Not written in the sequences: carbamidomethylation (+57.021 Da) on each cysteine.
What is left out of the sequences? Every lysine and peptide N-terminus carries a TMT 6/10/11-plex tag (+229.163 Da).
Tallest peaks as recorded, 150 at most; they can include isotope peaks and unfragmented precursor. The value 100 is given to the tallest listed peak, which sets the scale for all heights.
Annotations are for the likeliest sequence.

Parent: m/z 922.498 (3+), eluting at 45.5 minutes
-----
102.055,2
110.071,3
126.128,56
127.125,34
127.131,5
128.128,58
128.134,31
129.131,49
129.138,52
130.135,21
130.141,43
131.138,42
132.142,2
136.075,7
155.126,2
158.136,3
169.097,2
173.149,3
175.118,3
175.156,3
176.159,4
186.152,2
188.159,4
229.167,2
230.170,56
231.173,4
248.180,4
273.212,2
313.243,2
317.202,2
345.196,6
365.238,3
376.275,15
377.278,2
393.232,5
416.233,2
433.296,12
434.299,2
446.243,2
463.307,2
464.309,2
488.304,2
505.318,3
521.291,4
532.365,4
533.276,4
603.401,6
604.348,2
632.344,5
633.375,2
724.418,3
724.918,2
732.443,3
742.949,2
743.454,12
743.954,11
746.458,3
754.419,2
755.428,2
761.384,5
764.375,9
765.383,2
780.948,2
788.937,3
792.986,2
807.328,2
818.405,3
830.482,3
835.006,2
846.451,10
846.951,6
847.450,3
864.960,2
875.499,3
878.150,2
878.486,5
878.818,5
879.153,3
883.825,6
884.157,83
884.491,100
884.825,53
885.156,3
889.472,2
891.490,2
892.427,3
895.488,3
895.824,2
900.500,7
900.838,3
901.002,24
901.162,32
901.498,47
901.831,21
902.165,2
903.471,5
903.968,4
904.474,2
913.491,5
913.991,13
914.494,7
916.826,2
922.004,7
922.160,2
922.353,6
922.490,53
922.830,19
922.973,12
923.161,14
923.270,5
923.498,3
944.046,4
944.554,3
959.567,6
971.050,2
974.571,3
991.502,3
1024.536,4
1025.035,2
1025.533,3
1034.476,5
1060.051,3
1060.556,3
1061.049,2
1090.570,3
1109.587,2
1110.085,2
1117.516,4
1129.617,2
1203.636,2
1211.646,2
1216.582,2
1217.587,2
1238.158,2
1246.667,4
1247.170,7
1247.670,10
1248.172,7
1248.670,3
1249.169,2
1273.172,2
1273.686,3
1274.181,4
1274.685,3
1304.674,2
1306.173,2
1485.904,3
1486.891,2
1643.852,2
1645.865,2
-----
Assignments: [(376.275, "y1 +K"), (505.318, "y2 +E"), (633.375, "y3 +Q"), (746.458, "y4 +L"), (875.499, "y5 +E"), (974.571, "y6 +V"), (1485.904, "y9 +PGK"), (743.454, "y9^2+"), (792.986, "y10^2+ +V"), (345.196, "b1 +D"), (446.243, "b2 +T"), (533.276, "b3 +S"), (632.344, "b4 +V"), (761.384, "b5 +E"), (818.405, "b6 +G"), (1034.476, "b8 +SE"), (1117.516, "b9-64"), (1216.582, "b10-64"), (317.202, "a1"), (604.348, "a4"), (901.162, "precursor-64^3+"), (916.826, "precursor-17^3+"), (922.490, "precursor^3+"), (102.055, "Imm-E"), (230.170, "intact tag"), (126.128, "reporter ion"), (127.125, "reporter ion"), (127.131, "reporter ion"), (128.128, "reporter ion"), (128.134, "reporter ion"), (129.131, "reporter ion"), (129.138, "reporter ion"), (130.135, "reporter ion"), (130.141, "reporter ion"), (131.138, "reporter ion"), (132.142, "reporter ion M+1"), (231.173, "intact tag M+1"), (377.278, "y1 M+1"), (743.954, "y9^2+ M+1"), (901.498, "precursor-64^3+ M+1"), (901.831, "precursor-64^3+ M+2"), (902.165, "precursor-64^3+ M+3"), (922.830, "precursor^3+ M+1"), (923.161, "precursor^3+ M+2"), (923.498, "precursor^3+ M+3"), (1217.587, "b10-64 M+1")]
Plausible peptides:
1. DTSVEGSEM(+15.99)VPGKVELQEK 0.99
Mods: oxidation on M9 | Formula: C110[13C]12H204N25[15N]3O41S | Bonds covered: 15 of 18 | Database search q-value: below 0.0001 | Protein match: Regulator of chromosome condensation (Rcc1, Q8VE37) | Organism: Mus musculus | Precursor neutral mass: 2764.472 Da | Order not shown by the fragments: S7-E8, P11-K13

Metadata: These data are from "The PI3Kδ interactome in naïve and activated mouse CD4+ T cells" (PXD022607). The sample was sourced from Mus musculus. Sample details: material: CD4+ T cell blasts; extract: streptavidin affinity purification; mixed: p110δ-AviTag vs control pull-down, unstimulated vs TCR-stimulated. Peptides were produced with trypsin as the protease. Fragmentation was carried out by HCD, with Q Exactive Plus as the instrument.